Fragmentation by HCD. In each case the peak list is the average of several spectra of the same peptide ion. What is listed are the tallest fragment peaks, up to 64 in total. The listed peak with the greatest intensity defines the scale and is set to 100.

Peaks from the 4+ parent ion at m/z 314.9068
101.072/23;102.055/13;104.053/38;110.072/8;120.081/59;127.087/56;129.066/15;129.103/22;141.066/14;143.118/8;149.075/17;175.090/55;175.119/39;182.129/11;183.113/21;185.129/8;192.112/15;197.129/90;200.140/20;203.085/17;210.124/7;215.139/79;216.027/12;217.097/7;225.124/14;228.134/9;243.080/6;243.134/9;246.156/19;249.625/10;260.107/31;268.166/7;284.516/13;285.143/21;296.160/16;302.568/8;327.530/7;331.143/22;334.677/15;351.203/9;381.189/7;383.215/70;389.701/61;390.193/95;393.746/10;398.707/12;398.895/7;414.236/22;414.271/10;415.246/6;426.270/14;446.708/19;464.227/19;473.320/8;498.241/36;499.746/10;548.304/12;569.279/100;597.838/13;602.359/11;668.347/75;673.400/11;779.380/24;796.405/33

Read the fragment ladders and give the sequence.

Precursor record: m/z 314.9068 | charge 4+ | neutral mass 1255.598 Da.

The y-ion series, read from the C-terminus, with a start of 19.018 (water plus a proton):
y1 175.119: +156.101 = R
y2 246.156: +71.037 = A
y3 383.215: +137.059 = H
y4 498.241: +115.026 = D
y5 569.279: +71.038 = A
y6 668.347: +99.068 = V
y7 796.405: +128.058 = Q
Spacing between the final y ion and MH+: 460.20 = a gap, not read here

Result: <gap 460.20>QVADHAR, incomplete where a mass is shown.

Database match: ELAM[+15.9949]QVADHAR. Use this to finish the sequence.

460.20 = ELAM[+15.9949] (calculated 460.199)
Whole peptide: calculated 1255.598 Da, measured 1255.598.

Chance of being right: 99%
Peak labels:
* 569.279 = y(5)
* 390.193 = y(7)-NH3²⁺
* 215.139 = a(2)
* 668.347 = y(6)
* 383.215 = y(3)
* 389.701 = y(7)-H2O²⁺
* 175.119 = y(1)
* 104.053 = imm(M)
* 498.241 = y(4)
* 796.405 = y(7)
* 779.380 = y(7)-NH3
* 101.072 = imm(Q)
* 285.143 = y(5)²⁺
* 200.140 = int(QV-CO)
* 246.156 = y(2)
* 296.160 = b(3)-H2O
* 192.112 = y(3)²⁺
* 334.677 = y(6)²⁺
* 225.124 = b(2)-H2O
* 102.055 = a(1)
* 398.707 = y(7)²⁺
* 249.625 = y(4)²⁺
* 243.134 = b(2)
* 228.134 = int(QV)
* 110.072 = imm(H)
* 185.129 = int(LA)